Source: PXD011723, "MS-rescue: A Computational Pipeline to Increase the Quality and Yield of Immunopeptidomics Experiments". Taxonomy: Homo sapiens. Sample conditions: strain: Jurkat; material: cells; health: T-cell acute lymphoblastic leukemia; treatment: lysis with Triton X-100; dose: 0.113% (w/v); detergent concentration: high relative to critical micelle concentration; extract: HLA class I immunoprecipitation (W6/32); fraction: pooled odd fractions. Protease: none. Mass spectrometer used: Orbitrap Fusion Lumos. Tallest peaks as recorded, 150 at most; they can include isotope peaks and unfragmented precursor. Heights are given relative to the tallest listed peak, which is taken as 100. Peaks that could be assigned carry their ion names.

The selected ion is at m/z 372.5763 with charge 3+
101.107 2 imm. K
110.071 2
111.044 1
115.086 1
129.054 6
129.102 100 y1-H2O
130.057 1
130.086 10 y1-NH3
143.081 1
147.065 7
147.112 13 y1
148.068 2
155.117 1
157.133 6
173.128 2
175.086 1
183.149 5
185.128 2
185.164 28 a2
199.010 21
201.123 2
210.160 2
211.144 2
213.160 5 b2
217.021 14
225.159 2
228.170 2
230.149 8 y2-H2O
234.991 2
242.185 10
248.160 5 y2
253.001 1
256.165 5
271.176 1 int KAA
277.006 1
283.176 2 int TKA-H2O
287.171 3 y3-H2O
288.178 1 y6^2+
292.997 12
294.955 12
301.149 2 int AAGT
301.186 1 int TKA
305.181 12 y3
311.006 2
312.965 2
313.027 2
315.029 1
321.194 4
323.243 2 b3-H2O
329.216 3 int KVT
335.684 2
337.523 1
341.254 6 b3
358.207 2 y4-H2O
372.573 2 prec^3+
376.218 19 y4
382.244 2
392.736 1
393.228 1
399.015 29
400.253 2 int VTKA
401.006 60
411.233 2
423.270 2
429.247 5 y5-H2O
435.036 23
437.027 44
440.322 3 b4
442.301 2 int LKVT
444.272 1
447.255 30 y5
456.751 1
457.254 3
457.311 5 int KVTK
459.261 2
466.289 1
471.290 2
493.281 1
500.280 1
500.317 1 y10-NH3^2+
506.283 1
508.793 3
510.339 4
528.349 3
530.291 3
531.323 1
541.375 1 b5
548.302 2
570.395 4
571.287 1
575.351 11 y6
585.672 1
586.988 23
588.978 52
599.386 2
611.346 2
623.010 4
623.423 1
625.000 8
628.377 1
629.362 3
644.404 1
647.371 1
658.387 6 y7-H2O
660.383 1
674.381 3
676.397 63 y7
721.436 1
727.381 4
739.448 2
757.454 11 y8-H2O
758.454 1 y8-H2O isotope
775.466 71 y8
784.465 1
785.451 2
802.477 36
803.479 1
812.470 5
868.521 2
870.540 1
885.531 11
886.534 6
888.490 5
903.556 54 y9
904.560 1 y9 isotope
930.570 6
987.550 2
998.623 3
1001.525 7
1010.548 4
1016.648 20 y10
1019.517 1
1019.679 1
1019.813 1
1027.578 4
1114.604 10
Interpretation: VLKVTKAAGTK
How sure: secure
Mods: none
Calculated mass: 1114.7074 Da
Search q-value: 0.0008
Protein match: Small ribosomal subunit protein uS17 (RPS11, P62280)
Species: Homo sapiens
Order taken from the database: none